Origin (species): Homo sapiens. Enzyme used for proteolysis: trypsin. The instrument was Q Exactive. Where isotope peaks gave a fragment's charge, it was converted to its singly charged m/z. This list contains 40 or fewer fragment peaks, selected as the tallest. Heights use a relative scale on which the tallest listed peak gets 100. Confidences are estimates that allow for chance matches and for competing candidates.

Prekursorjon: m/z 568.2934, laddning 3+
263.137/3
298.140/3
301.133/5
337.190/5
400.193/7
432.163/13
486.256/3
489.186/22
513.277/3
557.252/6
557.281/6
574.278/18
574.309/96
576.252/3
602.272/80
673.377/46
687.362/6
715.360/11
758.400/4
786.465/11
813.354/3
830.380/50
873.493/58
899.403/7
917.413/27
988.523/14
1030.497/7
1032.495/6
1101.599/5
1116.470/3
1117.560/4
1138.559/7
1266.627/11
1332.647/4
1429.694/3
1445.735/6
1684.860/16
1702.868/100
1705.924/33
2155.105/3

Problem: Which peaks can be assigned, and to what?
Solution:
574.309 y(4)+
673.377 y(5)+ +V
337.190 y(5)++
786.465 y(6)+ +L
873.493 y(7)+ +S
988.523 y(8)+ +D
1101.599 y(9)+ +I
432.163 b(3)+ +RC[+57.0215]D
489.186 b(4)+ +G
602.272 b(5)+ +L
715.360 b(6)+ +I
830.380 b(7)+ +D
917.413 b(8)+ +S
1030.497 b(9)+ +L
1266.627 b(11)+ +VH
1429.694 b(12)+ +Y
557.281 y(4)-NH3+
486.256 y(8)-NH3++
813.354 b(7)-NH3+
899.403 b(8)-H2O+
574.278 a(5)+
687.362 a(6)+
1702.868 prec+
263.137 internal YV

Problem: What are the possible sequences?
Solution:
1. RC[+57.0215]DGLIDSLVHYVR | confident, 99%

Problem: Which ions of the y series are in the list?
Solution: y4, y5, y6, y7, y8 and y9.